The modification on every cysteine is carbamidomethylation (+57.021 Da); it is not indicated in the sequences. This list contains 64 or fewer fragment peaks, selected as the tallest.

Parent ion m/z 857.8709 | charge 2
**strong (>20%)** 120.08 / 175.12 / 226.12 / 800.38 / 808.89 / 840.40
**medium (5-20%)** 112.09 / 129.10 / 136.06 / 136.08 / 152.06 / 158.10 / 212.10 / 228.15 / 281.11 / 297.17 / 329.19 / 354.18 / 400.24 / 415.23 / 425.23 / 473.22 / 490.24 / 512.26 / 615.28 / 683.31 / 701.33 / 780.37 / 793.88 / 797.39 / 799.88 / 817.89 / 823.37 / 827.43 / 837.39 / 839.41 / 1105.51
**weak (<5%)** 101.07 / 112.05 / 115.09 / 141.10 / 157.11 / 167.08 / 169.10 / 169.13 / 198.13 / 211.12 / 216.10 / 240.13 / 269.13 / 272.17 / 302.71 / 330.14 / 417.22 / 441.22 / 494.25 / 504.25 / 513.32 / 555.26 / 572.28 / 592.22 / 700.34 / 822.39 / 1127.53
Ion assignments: 808.89 = p-H3PO4(2+), 175.12 = y1, 297.17 = b3-H3PO4, 1105.51 = y10, 837.39 = y7, 780.37 = b8-H3PO4, 228.15 = b2, 490.24 = y4, 512.26 = b5-H3PO4, 136.08 = immonium Y, 473.22 = y4-NH3, 425.23 = b4-H3PO4, 158.10 = y1-NH3, 157.11 = y1-H2O, 1127.53 = b11-H3PO4, 592.22 = b5-H2O, 211.12 = b2-NH3
Peptide candidates: {"RAS(+79.97)QSPGNPYSPSMR": "90%", "RASQS(+79.97)PGNPYSPSMR": "5%"}
Positional isomers that this scan does not fully resolve.
Mods: phosphorylation on S3 | Chemical formula: C67H108N23O26PS | Precursor error: -1.3 ppm | Explained intensity: 39% | Backbone bonds with an ion: 5 of 14 | Source protein: Meiotically up-regulated 72 protein (NCU09079, V5IPY0) | Observed mass: 1713.727 Da | Residues the ladder does not order: R1-A2, S3-S5, P6-N8, P9-S11, P12-M14

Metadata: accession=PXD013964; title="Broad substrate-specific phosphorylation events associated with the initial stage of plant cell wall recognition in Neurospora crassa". Taxonomy: Neurospora crassa. Sample conditions: strain: FGSC 2489; genotype: wild type; medium: Vogel's salts, pre-grown on 2% sucrose; treatment: D-xylose; dose: 2 mM; time: 2 minute; extract: IMAC phosphopeptide enrichment. Peptides were generated by digestion with trypsin. Source instrument: Q Exactive.